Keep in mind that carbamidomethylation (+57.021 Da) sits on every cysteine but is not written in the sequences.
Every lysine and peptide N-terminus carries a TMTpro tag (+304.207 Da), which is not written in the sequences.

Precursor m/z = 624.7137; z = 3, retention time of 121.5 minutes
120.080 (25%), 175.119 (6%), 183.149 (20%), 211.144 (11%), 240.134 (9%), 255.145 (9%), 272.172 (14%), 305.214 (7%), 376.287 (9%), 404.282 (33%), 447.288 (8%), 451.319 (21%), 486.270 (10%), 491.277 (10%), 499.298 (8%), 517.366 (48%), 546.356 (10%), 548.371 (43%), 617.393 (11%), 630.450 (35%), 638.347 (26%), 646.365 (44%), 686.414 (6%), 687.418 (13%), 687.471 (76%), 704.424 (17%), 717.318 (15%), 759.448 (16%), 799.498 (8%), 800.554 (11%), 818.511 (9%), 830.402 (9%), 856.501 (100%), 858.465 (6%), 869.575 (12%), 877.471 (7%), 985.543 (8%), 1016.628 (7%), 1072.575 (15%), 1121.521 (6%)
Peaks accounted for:
ion	m/z
y7+	856.501
b4+	687.471
b2+	517.366
y5+	646.365
b3+	630.450
b1+	404.282
F immonium	120.080
int(PI-CO)	183.149
y6+	759.448
y9+	1072.575
y2+	272.172
b6-H2O+	869.575
b5+	800.554
int(PI)	211.144
int(PIFQ)	486.270
y2-NH3+	255.145
a1+	376.287
y4+	499.298
y8+	985.543
tag ion	305.214
b7+	1016.628
y1+	175.119
Suggested sequence: VLLGLSEPIFQVPR
Match confidence: high
Modified residues: only the fixed ones | Precursor mass error: -0.7 ppm | Source protein: Mitofusin-1 (Mfn1, Q811U4) | Position in protein: 544-557 | Organism: Mus musculus | Neutral mass: 1871.119 Da | Stretches of unproven order: Q11-V12

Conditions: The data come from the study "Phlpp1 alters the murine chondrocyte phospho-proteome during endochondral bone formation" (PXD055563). The sample originates from Mus musculus. Conditions of this sample: material: chondrocytes; extract: total protein (unenriched); fraction: 12. The protease used was trypsin. MS instrument: Orbitrap Fusion Lumos.